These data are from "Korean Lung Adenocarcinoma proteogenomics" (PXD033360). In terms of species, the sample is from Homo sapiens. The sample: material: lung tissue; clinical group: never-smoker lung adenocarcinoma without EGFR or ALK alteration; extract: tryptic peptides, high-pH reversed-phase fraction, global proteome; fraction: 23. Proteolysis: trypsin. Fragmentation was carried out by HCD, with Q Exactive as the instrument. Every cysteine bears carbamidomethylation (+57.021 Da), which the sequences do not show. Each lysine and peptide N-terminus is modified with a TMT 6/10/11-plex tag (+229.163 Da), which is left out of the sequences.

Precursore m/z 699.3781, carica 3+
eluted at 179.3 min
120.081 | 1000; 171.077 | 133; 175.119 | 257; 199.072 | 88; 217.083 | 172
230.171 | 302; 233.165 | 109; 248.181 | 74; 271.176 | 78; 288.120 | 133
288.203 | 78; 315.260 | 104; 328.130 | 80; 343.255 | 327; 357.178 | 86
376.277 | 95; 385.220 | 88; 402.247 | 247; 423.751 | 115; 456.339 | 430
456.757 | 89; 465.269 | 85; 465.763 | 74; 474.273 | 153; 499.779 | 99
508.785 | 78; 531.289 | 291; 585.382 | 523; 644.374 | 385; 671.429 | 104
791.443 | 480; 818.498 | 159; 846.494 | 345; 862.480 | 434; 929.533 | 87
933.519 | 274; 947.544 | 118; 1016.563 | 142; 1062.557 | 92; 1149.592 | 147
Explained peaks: 175.12 = y1 | 288.20 = y2 | 402.25 = y3 | 531.29 = y4 | 644.37 = y5 | 791.44 = y6 | 862.48 = y7 | 933.52 = y8 | 1062.56 = y9 | 1149.59 = y10 | 343.26 = b1 | 456.34 = b2 | 585.38 = b3 | 846.49 = b5 | 947.54 = b6 | 271.18 = y2-17 | 385.22 = y3-17 | 929.53 = b6-18 | 1016.56 = b7-18 | 315.26 = a1 | 818.50 = a5 | 199.07 = SE-18 internal | 217.08 = SE internal | 288.12 = SEA internal | 357.18 = LEN internal | 120.08 = immonium F | 230.17 = cleaved tag
Call: LLENFTSEAAFIENLR
Estimated confidence: confident, 99%
Close rivals: none
Modified residues: only the fixed ones; Formula: C92[13C]4H151N22[15N]O29; Intensity explained: 84%; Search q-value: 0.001; Protein match: Unconventional myosin-Ic (MYO1C, O00159); Species: Homo sapiens; Peptide ends: one end was not made by the enzyme